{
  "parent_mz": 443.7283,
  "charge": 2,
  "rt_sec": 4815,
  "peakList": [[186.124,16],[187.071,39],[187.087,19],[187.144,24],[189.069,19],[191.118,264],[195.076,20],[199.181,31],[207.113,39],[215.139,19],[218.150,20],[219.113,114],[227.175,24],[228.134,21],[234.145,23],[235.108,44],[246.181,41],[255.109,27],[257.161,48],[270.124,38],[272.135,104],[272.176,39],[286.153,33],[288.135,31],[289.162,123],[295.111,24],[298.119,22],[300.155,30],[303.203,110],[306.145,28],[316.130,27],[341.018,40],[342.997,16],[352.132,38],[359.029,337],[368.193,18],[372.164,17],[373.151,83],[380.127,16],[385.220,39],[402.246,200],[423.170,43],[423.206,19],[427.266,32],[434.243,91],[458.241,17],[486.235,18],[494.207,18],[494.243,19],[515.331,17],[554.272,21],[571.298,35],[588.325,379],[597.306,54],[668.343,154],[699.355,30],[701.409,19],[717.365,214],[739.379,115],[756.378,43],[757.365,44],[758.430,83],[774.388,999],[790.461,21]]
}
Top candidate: FAAYMGVK, probability 99%
Modified residues: none
Formula: C42H63N9O10S
Monoisotopic mass: 885.4419 Da
Precursor error: +0.2 ppm
Explained intensity: 23%
Bonds covered: 6 of 7
Source protein: DegT/DnrJ/EryC1/StrS family protein (CT1151, Q8KDA3)
Protein positions: 43-50
Protein's organism: Chlorobaculum tepidum
Neutral mass: 885.442 Da
Identified fragments: 246.181 [y2+], 303.203 [y3+], 434.243 [y4+], 597.306 [y5+], 668.343 [y6+], 739.379 [y7+], 219.113 [b2+], 191.118 [a2+], 288.135 [internal-MGV], 306.145 [internal-AAY], 352.132 [internal-YMG], 423.170 [internal-AYMG]
Looks chimeric with: IGEWINR, charge 2, m/z 444.24; its peaks: 289.162 [y2+], 300.155 [b3+], 402.246 [y3+], 486.235 [b4+], 588.325 [y4+], 717.365 [y5+], 774.388 [y6+]

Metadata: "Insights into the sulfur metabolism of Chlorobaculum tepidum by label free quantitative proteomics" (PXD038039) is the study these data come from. Sample source (organism): Chlorobaculum tepidum TLS. Sample details: material: whole cell lysate; time: 40 hours post incubation. Digestion protease: trypsin. These are HCD spectra.